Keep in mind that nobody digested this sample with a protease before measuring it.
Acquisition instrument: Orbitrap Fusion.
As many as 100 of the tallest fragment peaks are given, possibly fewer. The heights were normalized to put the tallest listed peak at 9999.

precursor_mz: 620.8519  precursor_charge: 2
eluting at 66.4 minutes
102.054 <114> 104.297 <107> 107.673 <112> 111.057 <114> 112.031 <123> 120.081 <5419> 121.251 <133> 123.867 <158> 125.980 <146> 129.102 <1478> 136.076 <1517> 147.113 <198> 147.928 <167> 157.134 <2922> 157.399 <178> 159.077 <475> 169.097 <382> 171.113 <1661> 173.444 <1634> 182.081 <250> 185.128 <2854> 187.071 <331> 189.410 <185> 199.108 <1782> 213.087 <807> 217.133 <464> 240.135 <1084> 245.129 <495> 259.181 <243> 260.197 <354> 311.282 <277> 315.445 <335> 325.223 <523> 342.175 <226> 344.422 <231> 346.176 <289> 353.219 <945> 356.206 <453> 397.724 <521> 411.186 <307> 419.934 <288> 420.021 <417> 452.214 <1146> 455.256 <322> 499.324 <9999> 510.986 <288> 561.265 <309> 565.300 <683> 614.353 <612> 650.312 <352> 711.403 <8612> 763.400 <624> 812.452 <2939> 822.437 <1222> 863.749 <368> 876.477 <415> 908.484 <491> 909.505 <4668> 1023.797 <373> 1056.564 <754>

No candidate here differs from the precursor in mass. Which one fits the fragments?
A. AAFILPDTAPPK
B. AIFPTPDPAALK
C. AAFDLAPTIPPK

Candidate B. A count of matched b and y ions gives 1 for A, 11 for B and 1 for C.

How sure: 0.99
Peak identities:
147.11  y1
260.20  y2
499.32  y5
614.35  y6
711.40  y7
356.21  y7^2+
812.45  y8
909.51  y9
455.26  y9^2+
1056.56  y10
185.13  b2
129.10  y1-H2O
397.72  y8-H2O^2+
157.13  a2
169.10  internal PA
171.11  internal PT-CO
199.11  internal PT
213.09  internal PD
217.13  internal FP-CO
240.14  internal PAA
245.13  internal FP
346.18  internal FPT
353.22  internal PAAL
411.19  internal PTPD
452.21  internal PDPAA
565.30  internal PDPAAL
120.08  immonium F